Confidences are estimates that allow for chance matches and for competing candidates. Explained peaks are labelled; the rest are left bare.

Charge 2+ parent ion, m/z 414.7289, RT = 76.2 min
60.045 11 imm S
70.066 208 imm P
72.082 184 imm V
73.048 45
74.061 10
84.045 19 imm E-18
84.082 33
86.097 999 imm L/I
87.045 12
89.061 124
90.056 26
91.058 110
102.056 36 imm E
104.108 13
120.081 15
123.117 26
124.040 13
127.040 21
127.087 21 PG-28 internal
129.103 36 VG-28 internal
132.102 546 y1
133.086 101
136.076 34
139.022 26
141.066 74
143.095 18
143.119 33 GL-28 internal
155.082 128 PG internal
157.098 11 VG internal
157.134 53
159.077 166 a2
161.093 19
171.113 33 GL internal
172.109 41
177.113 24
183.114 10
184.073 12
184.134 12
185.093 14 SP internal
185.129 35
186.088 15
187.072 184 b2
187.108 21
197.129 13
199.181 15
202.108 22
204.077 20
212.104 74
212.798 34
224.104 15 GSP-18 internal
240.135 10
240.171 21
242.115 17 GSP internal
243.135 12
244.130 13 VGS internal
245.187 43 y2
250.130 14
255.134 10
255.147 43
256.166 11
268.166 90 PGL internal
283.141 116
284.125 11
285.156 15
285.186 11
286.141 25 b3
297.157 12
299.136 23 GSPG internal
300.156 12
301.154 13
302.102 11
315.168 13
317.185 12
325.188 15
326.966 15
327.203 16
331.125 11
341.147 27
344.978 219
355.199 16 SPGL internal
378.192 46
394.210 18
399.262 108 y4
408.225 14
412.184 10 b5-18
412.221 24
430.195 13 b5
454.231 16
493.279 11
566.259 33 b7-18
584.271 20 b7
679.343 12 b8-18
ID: GEVGSPGLL
Conf.: strong
Chemical formula: C36H61N9O13; Monoisotopic mass: 827.4389 Da; Explained intensity: 62%; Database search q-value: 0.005; From protein: Importin-4 (IPO4, Q8TEX9); Residues: 169-177

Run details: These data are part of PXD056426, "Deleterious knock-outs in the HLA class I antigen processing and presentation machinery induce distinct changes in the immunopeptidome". Organism: Homo sapiens. Recorded for this sample: strain: HAP1; material: cultured cells; extract: HLA class I immunopeptides (W6/32 immunoprecipitation). No protease step here; the peptides were measured undigested. Recorded with HCD fragmentation (instrument: Q Exactive HF).